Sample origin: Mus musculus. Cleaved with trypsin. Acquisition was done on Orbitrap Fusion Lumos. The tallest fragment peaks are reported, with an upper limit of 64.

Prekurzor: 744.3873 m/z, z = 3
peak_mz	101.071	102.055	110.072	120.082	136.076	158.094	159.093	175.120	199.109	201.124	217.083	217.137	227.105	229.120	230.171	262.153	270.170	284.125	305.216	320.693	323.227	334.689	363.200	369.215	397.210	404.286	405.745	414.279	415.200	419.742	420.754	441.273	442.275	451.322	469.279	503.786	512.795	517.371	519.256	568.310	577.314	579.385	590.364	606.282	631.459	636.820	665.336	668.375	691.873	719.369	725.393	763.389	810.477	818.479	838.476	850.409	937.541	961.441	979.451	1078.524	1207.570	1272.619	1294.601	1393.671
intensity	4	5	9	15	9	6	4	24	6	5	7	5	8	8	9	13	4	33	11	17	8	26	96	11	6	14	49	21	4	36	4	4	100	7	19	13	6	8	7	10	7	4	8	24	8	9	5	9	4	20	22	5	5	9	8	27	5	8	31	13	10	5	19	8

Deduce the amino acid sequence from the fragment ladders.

The precursor m/z of 744.3873 at charge 3+ translates to a neutral mass of 2230.140 Da.

From the C-terminus, the y series, with water plus one proton (19.018) as its origin:
y1 175.120: +156.102 = R
y 519.256: +344.136 = a stretch of undetermined residues
y 606.282: +87.026 = S
y 719.369: +113.087 = L/I
y 850.409: +131.040 = M
y 979.451: +129.042 = E
y 1078.524: +99.073 = V
y 1207.570: +129.046 = E
y 1294.601: +87.031 = S
y 1393.671: +99.070 = V
From the final y ion to the full peptide (MH+): 837.48 = a stretch of undetermined residues

b ladder as read from the N-terminus, with a proton (1.007) as the base:
b1 442.275: +441.268 = H with the terminal +304.21
b3 668.375: +226.100 = a gap that could be E + P
b4 725.393: +57.018 = G
b5 838.476: +113.083 = L/I
b6 937.541: +99.065 = V

That gives [TMTpro]-H[226.100]GLVSEVEMLS[344.136]R; these steps do not settle the rest. I and L are not distinguished.

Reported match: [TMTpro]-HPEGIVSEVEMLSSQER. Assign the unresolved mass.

The gap of 226.100 is PE, calculated 226.095.
The gap of 344.136 is SQE, calculated 344.133.
The whole peptide comes to 2230.122 Da, against 2230.140 measured.

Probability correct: 99%
Marked peaks:
101.071,immonium Q
102.055,immonium E
110.072,immonium H
158.094,y1-17
175.120,y1
199.109,int(PE-28)
201.124,int(LS)
217.083,int(SE)
227.105,int(PE)
229.120,int(EV)
270.170,b2^2+
284.125,int(PEG)
305.216,whole tag
334.689,b3^2+
363.200,b4^2+
397.210,int(PEGI)
414.279,a1
415.200,y3-17
419.742,b5^2+
442.275,b1
469.279,b6^2+
503.786,b7-18^2+
512.795,b7^2+
519.256,y4
568.310,b8-18^2+
577.314,b8^2+
606.282,y5
668.375,b3
719.369,y6
725.393,b4
810.477,a5
838.476,b5
850.409,y7
937.541,b6
961.441,y8-18
979.451,y8
1078.524,y9
1207.570,y10
1294.601,y11
1393.671,y12